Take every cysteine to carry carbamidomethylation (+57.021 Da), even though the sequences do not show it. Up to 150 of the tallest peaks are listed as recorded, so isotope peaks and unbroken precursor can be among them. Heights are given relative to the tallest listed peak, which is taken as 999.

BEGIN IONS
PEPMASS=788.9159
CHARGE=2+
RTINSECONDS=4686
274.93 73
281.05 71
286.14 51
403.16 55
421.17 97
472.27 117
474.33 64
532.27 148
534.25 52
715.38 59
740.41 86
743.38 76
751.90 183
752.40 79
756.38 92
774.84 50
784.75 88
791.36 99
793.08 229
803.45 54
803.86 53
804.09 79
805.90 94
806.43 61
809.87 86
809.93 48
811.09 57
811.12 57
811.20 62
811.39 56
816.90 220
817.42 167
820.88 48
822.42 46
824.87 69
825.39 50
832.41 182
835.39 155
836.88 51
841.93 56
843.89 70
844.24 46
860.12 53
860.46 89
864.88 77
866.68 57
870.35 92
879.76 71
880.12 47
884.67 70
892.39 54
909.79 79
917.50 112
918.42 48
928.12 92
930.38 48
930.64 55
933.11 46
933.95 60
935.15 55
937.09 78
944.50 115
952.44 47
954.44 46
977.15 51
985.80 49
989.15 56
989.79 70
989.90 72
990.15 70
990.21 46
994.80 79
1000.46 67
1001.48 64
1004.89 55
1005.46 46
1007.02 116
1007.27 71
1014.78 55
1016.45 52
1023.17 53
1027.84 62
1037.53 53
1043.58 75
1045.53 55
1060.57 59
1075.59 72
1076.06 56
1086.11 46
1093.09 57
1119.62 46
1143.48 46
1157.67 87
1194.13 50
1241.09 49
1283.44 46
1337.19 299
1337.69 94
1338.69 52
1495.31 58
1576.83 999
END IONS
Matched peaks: b3-18 = 403.16 | b3 = 421.17 | y4 = 472.27 | b4 = 534.25 | y12-18(2+) = 715.38 | y8 = 944.50 | y9 = 1043.58
Top hit: EYQIVDILMPDLK
Confidence: very likely
PTMs: none
Intensity explained: 7%
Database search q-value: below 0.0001
Source protein: Small ribosomal subunit protein uS5 (rps5, A0A1N5VYP7)
Location: 36-48

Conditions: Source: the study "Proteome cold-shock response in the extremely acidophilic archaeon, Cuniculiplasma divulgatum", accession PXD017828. The sample analysed here came from Cuniculiplasma divulgatum. Cells bead-beaten in ammonium bicarbonate with protease inhibitors; RapiGest denaturation, DTT/iodoacetamide, overnight trypsin digestion; glycophosphorylase B standard spiked; nanoACQUITY UPLC with SYNAPT G2-Si label-free quantification. The sample: strain: S5 (JCM 30642T); material: cells; medium: modified DSMZ medium 88. Proteins were cut into peptides with trypsin.